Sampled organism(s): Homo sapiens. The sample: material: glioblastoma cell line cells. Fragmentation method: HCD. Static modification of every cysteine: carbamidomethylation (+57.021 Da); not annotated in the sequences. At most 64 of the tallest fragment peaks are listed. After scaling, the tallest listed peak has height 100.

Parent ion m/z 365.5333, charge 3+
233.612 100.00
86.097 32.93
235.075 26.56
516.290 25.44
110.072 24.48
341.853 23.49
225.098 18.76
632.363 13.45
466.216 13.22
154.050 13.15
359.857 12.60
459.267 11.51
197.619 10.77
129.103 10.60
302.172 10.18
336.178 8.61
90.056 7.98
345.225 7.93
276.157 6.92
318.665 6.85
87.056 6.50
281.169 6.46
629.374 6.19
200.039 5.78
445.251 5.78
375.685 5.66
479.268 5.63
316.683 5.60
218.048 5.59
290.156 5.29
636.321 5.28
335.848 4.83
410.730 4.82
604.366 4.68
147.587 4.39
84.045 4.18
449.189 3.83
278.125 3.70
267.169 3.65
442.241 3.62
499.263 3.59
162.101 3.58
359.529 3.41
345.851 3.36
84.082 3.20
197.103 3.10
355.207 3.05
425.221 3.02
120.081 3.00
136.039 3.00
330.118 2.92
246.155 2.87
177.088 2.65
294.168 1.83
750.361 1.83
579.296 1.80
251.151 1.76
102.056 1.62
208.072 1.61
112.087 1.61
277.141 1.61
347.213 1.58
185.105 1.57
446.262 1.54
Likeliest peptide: HRGDLGNVRA (99%)
Mods: none
Calculated monoisotopic mass: 1093.5741 Da
Precursor error: +3.6 ppm
Protein match: Copper chaperone for superoxide dismutase (CCS, O14618)
Measured neutral mass: 1093.578 Da
Order not shown by the fragments: G3-D4
Fragment annotation:
  86.097 Imm-L/I
  87.056 Imm-N
  90.056 y1
  110.072 Imm-H
  112.087 Imm-R-NH3
  147.587 b2++
  225.098 b4-NH3++
  233.612 b4++
  246.155 y2
  276.157 b2-H2O
  277.141 b2-NH3
  290.156 b5++
  294.168 b2
  318.665 b6++
  345.225 y3
  359.529 prec-H2O+++
  359.857 prec-NH3+++
  375.685 b7++
  425.221 b8++
  442.241 y4-NH3
  449.189 b4-NH3
  459.267 y4
  466.216 b4
  479.268 y9++
  499.263 y5-NH3
  516.290 y5
  579.296 b5
  629.374 y6
  636.321 b6
  750.361 b7